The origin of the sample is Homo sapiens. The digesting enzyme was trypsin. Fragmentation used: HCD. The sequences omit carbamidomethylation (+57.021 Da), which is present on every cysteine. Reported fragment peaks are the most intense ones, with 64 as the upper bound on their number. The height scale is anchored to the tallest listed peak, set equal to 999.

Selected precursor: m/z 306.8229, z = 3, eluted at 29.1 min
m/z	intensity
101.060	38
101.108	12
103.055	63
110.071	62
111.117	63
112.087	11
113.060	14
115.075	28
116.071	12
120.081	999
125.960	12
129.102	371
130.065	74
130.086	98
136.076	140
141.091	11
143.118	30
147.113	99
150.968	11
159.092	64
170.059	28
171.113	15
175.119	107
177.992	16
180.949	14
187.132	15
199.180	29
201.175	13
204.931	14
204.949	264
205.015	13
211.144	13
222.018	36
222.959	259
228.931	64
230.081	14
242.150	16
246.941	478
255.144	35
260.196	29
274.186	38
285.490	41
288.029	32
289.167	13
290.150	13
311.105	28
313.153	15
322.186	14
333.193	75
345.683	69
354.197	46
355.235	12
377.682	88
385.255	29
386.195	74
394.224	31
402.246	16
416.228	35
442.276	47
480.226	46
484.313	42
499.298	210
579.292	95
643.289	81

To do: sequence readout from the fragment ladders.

The neutral mass of the precursor (m/z 306.8229, 3+) is 917.447 Da.

From a start of water plus a proton (19.018), the y ions read from the C-terminal end:
y1 147.113: +128.095 = K
y2 333.193: +186.080 = W
y3 480.226: +147.033 = M(+15.99)
y4 643.289: +163.063 = Y
End of the y ladder to MH+: 275.17 = a gap consistent with F + K

The steps fix [gap 275.17]YM[Oxidation]WK, where a mass stands for residues that they leave open.

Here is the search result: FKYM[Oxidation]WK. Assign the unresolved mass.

275.17: FK, 275.163 by calculation
The whole peptide comes to 917.447 Da, against 917.447 measured.

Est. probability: 0.99
Identified fragments: 101.108 is imm. K; 120.081 is imm. F; 129.102 is y(1)-18; 130.086 is y(1)-17; 136.076 is imm. Y; 147.113 is y(1); 159.092 is imm. W; 285.490 is precursor-64^3; 333.193 is y(2); 354.197 is y(5)-64^2; 377.682 is y(5)-17^2; 386.195 is y(5)^2; 416.228 is y(3)-64; 480.226 is y(3); 579.292 is y(4)-64; 643.289 is y(4)